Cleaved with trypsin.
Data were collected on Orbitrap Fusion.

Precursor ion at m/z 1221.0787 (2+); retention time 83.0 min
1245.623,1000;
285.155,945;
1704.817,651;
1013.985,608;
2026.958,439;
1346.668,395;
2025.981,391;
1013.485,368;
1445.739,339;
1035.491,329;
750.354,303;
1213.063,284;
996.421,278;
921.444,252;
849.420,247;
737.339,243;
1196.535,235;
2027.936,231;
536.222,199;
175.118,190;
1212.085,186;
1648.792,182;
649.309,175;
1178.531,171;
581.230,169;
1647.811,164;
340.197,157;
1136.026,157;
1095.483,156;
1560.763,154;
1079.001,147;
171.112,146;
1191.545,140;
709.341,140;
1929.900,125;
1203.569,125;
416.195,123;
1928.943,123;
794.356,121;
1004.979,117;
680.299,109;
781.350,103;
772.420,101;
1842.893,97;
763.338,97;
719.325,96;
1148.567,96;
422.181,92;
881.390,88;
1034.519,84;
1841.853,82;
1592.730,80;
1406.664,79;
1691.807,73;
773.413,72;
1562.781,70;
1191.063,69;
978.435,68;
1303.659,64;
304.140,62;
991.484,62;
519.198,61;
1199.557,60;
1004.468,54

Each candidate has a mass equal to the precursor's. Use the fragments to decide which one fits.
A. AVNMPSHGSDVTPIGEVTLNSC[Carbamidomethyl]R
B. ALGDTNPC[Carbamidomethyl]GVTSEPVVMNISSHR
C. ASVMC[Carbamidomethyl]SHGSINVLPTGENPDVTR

AVNMPSHGSDVTPIGEVTLNSC[Carbamidomethyl]R, listed as A. Matched b and y ions per candidate: 32 for A, 1 for B and 1 for C.

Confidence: 0.99
What each peak is:
- b2, 171.112
- y1, 175.118
- b3, 285.155
- b4, 416.195
- y3, 422.181
- y4-17, 519.198
- y4, 536.222
- int(PSHGSD), 581.230
- y5, 649.309
- a7, 709.341
- b7-18, 719.325
- b7, 737.339
- y6, 750.354
- b8, 794.356
- y7, 849.420
- b9, 881.390
- y17^2, 921.444
- b10, 996.421
- y19-18^2, 1004.468
- y19-17^2, 1004.979
- y19^2, 1013.485
- y19^2 13C, 1013.985
- y9, 1035.491
- y20^2, 1079.001
- b11, 1095.483
- y21^2, 1136.026
- y10, 1148.567
- b12-18, 1178.531
- b12, 1196.535
- precursor-18^2, 1212.085
- y11, 1245.623
- y12, 1346.668
- b14, 1406.664
- y13, 1445.739
- y14, 1560.763
- b16, 1592.730
- y15, 1647.811
- b17, 1691.807
- y16, 1704.817
- y17, 1841.853
- y19, 2025.981